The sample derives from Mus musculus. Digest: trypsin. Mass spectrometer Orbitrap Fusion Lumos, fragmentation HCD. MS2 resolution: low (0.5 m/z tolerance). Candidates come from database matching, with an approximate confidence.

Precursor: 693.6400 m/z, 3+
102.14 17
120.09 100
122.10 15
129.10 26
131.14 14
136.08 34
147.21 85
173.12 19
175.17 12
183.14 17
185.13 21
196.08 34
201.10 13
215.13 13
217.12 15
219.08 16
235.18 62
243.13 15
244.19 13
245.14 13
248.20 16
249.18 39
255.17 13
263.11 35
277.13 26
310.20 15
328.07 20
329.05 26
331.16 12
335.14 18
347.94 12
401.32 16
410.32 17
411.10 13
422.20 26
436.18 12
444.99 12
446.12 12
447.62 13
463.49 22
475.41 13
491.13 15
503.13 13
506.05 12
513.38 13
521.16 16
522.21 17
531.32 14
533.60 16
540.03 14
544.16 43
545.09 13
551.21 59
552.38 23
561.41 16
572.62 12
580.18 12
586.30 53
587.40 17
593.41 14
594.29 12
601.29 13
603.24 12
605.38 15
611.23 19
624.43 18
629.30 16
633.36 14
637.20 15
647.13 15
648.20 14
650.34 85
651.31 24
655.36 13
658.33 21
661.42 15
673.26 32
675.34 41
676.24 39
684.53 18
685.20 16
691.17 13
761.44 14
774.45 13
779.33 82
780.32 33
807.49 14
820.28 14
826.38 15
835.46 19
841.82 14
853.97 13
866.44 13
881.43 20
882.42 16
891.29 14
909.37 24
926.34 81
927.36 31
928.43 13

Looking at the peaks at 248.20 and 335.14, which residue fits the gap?
A difference of 86.94 is observed; it matches serine (S), residue mass 87.03.

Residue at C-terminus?
That is lysine (K).

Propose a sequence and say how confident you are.
VYFPDDTDEAFEVESSTK
Chance of being right: 99%

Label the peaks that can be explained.
120.09: imm F, 147.21: y1, 650.34: y6, 779.33: y7, 926.34: y8, 235.18: a2, 551.21: y5, 263.11: b2, 136.08: imm Y, 780.32: y7 isotope, 927.36: y8 isotope, 129.10: y1-H2O, 422.20: y4, 909.37: y8-NH3 or y16++, 651.31: y6 isotope, 552.38: y5 isotope, 835.46: y15++, 335.14: y3, 248.20: y2, 820.28: b7-H2O or b14-H2O++

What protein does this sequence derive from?
Unconventional myosin-VIIa (Myo7a, P97479), residues 1906 to 1923.